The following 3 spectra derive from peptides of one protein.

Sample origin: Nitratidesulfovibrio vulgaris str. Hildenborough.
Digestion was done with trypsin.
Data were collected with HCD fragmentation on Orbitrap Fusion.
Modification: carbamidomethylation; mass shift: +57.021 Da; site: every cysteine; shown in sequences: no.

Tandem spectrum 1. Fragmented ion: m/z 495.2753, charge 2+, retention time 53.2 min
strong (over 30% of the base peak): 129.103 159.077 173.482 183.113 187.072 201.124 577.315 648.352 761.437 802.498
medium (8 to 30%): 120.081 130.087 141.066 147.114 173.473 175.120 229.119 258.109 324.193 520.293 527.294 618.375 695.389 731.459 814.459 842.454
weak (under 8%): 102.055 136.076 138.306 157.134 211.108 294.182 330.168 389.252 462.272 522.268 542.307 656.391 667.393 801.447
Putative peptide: EVLAGMTLR - 99%
Peak annotations:
m/z 648.352: y(6)
m/z 577.315: y(5)
m/z 761.437: y(7)
m/z 201.124: a(2)
m/z 229.119: b(2)
m/z 175.120: y(1)
m/z 324.193: b(3)-H2O
m/z 520.293: y(4)
m/z 211.108: b(2)-H2O
m/z 389.252: y(3)
m/z 102.055: a(1)

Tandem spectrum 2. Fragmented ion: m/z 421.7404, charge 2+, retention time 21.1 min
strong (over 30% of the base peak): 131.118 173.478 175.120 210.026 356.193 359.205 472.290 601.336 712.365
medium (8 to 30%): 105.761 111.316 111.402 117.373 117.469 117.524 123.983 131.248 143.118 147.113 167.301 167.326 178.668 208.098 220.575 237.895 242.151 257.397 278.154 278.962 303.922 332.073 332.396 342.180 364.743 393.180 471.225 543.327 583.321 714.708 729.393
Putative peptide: LQELPSR - 99%
Peak annotations:
m/z 601.336: y(5)
m/z 359.205: y(3)
m/z 472.290: y(4)
m/z 712.365: y(6)-NH3
m/z 175.120: y(1)
m/z 356.193: y(6)-H2O^2
m/z 342.180: y(3)-NH3
m/z 583.321: y(5)-H2O
m/z 729.393: y(6)
m/z 242.151: b(2)

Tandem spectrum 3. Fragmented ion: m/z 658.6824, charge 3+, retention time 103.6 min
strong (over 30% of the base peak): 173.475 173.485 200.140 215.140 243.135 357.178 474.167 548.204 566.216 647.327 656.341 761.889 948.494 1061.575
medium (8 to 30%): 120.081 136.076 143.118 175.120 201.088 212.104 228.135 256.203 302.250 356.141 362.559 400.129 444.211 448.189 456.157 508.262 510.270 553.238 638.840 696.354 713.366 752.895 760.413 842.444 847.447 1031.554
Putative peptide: IENILDSQITSLHTSFR - 99%
Peak annotations:
m/z 948.494: y(8)
m/z 357.178: b(3)
m/z 243.135: b(2)
m/z 647.327: y(5)
m/z 215.140: a(2)
m/z 1061.575: y(9)
m/z 120.081: imm F
m/z 847.447: y(7)
m/z 510.270: y(4)
m/z 752.895: y(13)^2
m/z 638.840: y(11)^2
m/z 444.211: internal-LDSQ
m/z 175.120: y(1)
m/z 696.354: y(12)^2
m/z 760.413: y(6)

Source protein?
Arginine decarboxylase (speA, Q72F01).

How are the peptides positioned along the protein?
IENILDSQITSLHTSFR (92-108), EVLAGMTLR (406-414), LQELPSR (511-517).

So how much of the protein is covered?
They account for 33 of the protein's 659 residues (5%).